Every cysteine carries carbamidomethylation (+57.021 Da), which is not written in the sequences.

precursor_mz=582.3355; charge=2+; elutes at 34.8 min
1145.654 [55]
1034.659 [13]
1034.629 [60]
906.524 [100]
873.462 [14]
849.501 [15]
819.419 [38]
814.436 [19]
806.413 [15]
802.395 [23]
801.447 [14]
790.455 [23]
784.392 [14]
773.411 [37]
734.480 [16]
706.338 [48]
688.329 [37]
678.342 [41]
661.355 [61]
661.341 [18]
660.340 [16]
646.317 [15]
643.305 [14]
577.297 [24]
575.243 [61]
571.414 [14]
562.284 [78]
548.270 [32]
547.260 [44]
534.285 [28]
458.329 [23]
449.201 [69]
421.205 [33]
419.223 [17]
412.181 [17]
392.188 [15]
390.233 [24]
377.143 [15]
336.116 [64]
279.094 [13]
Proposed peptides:
* EKGDYILVVK [very strong, 99%]
Modified residues: none; Formula: C54H90N12O16; Calculated monoisotopic mass: 1162.6598 Da; Observed mass: 1162.656 Da; Residues the ladder does not order: V8-K10
Marked peaks: {"y_4": 458.33, "y_5": 571.41, "y_6": 734.48, "y_7": 849.50, "y_8": 906.52, "y_9": 1034.63, "b_6": 706.34, "b_7": 819.42, "b_4-H2O": 412.18, "b_5-H2O": 575.24, "b_6-H2O": 688.33, "b_7-NH3": 802.40, "a_6": 678.34, "int. GDY": 336.12, "int. YIL": 390.23, "int. GDYI": 449.20}

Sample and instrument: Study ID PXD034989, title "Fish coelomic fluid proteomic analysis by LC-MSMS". Protease used: trypsin. Acquisition was done on timsTOF Pro.